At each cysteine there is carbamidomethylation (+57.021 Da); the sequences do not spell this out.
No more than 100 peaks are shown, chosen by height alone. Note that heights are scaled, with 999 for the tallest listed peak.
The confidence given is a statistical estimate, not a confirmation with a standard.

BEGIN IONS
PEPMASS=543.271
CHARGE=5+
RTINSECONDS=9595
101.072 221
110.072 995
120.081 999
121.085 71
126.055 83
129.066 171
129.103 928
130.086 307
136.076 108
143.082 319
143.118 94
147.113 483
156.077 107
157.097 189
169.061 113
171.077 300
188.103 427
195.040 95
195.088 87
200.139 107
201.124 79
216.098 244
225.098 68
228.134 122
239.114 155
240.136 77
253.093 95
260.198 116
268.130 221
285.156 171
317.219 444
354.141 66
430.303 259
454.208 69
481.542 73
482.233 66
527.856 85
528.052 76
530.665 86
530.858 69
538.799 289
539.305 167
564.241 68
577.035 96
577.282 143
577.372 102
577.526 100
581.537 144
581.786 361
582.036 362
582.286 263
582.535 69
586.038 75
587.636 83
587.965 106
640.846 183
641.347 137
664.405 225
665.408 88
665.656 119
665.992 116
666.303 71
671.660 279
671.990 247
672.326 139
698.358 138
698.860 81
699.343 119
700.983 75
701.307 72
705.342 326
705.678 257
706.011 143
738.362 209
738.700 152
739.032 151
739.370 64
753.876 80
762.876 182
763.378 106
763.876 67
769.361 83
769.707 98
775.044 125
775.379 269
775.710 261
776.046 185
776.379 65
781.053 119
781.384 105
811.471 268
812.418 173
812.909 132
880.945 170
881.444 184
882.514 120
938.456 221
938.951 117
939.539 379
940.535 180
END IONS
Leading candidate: NTGVQVTHN[Deamidated]HVEDGFHGAFSFLGLK (confidence 0.90) / NTGVQ[Deamidated]VTHNHVEDGFHGAFSFLGLK (confidence 0.05)
Positional isomers that this scan does not fully resolve.
Share of listed intensity explained: 69%; Bond coverage: 20 of 24; Residues whose order the peaks leave open: N1-T2, G3-V4, G14-F15, S20-F21
Fragment ions, assuming the first: 101.072 immonium Q, 110.072 immonium H, 120.081 immonium F, 121.085 immonium F M+1, 129.066 internal GA, 129.103 y1-H2O, 130.086 y1-NH3, 147.113 y1, 157.097 internal GV, 188.103 a2, 195.088 internal HG, 200.139 internal VQ-CO, 201.124 internal VT, 216.098 b2, 225.098 internal HN[Deamidated]-CO, 228.134 internal VQ, 239.114 internal TH, 253.093 internal HN[Deamidated], 260.198 y2, 285.156 internal GVQ, 317.219 y3, 354.141 internal THN[Deamidated], 430.303 y4, 482.233 b5-H2O, 538.799 y10++, 539.305 y10++ M+1, 587.636 y16+++, 640.846 y12++, 641.347 y12++ M+1, 664.405 y6, 665.408 y6 M+1, 671.660 y18+++, 671.990 y18+++ M+1, 672.326 y18+++ M+2, 698.358 y13++, 698.860 y13++ M+1, 705.342 y19+++, 705.678 y19+++ M+1, 706.011 y19+++ M+2, 738.362 y20+++, 738.700 y20+++ M+1, 739.032 y20+++ M+2, 739.370 y20+++ M+3, 753.876 y14-H2O++, 762.876 y14++, 763.378 y14++ M+1, 763.876 y14++ M+2, 781.053 y21+++, 781.384 y21+++ M+1, 811.471 y7, 812.418 y15++, 880.945 y16++, 881.444 y16++ M+1, 882.514 y8, 938.456 y17++, 938.951 y17++ M+1, 939.539 y9, 940.535 y9 M+1

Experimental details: This sample is of Homo sapiens origin. Proteins analysed by LC-MS/MS on a Q Exactive. Digest: trypsin. MS/MS fragmentation: HCD.